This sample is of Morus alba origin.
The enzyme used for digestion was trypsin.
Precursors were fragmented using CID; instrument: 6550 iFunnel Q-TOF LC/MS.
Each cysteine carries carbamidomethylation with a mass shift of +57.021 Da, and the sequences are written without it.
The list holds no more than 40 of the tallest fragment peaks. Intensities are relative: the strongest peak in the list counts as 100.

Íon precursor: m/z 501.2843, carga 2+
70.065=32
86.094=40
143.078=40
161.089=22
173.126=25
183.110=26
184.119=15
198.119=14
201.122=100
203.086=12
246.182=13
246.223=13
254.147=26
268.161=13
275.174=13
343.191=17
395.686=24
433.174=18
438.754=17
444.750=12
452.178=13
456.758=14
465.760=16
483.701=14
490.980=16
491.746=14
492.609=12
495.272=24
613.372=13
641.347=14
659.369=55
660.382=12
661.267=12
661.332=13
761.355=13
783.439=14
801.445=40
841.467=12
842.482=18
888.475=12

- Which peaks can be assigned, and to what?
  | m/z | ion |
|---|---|
| 161.089 | y2 |
| 659.369 | y7 |
| 801.445 | y9 |
| 888.475 | y10 |
| 201.122 | b2 |
| 343.191 | b4 |
| 841.467 | b9 |
| 456.758 | b10²⁺ |
| 641.347 | y7-H2O |
| 783.439 | y9-H2O |
| 183.110 | b2-H2O |
| 254.147 | b3-H2O |
| 173.126 | a2 |
| 70.065 | imm. P |
| 86.094 | imm. L/I |

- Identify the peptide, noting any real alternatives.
  #1 LSAASKPSVAA (0.99)

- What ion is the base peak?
  That's b2 at m/z 201.122, in other words the first 2 residues (LS), charge 1+.

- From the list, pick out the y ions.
  y2, y7, y9 and y10.

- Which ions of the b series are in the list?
  b2, b4, b9 and b10.

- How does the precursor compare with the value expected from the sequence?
  The error is -1.3 ppm relative to the theoretical m/z of 501.2849.